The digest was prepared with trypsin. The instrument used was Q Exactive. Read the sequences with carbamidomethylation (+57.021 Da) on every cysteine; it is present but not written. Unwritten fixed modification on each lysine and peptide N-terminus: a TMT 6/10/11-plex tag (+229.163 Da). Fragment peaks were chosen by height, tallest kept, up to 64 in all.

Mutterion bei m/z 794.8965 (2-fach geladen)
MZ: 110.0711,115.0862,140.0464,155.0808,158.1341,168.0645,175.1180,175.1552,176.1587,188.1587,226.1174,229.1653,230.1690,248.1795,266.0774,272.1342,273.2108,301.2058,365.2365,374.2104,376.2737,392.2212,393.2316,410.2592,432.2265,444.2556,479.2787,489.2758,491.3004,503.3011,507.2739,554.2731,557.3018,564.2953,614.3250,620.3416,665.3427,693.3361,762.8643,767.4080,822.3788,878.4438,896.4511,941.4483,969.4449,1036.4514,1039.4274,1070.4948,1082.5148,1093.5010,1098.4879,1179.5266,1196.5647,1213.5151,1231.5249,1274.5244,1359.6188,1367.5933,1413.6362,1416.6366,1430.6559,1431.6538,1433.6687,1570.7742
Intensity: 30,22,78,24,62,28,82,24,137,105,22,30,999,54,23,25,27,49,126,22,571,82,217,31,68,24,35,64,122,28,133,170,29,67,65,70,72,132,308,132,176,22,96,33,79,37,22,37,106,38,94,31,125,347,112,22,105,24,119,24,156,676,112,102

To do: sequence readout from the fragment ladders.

Precursor (2+) at m/z 794.8965: neutral mass 1587.778 Da.

y ladder, read from the C-terminal end, beginning with water plus a proton (19.018):
y1 376.2737: +357.2559 = K(+229.16)
y2 491.3004: +115.0267 = D
y3 620.3416: +129.0412 = E
y4 767.4080: +147.0664 = F
y5 896.4511: +129.0431 = E
y? 1082.5148: +186.0637 = perhaps W, or A + D, or E + G (order unknown)
y? 1196.5647: +114.0499 = N
The gap from the last y ion to the whole peptide (MH+) is 392.22, which corresponds to Y with the terminal +229.16

b-ion ladder, read starting at the N-terminus, from a single proton (1.007):
b1 393.2316: +392.2243 = Y with the terminal +229.16
b2 507.2739: +114.0423 = N
b3 564.2953: +57.0214 = G
b4 693.3361: +129.0408 = E
b5 822.3788: +129.0427 = E
b6 969.4449: +147.0661 = F
b7 1098.4879: +129.0430 = E
b8 1213.5151: +115.0272 = D
What remains between the final b ion and the whole peptide (MH+, less water)? 357.26 = K(+229.16)

With a calculated mass of 1587.782 Da, YNGEEFEDK is the matched peptide.

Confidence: firm, 99%
Marked peaks: whole tag (230.1690), y1+ (376.2737), b8+ (1213.5151), b1+ (393.2316), b5+ (822.3788), b2+ (507.2739), b4+ (693.3361), y4+ (767.4080), a1+ (365.2365), y8+ (1196.5647), y2+ (491.3004), y7+ (1082.5148), y5+ (896.4511), b7+ (1098.4879), b6+ (969.4449), a4+ (665.3427), y3+ (620.3416), b3+ (564.2953), a7+ (1070.4948), a2+ (479.2787), a6+ (941.4483), y8-NH3+ (1179.5266), y5-H2O+ (878.4438)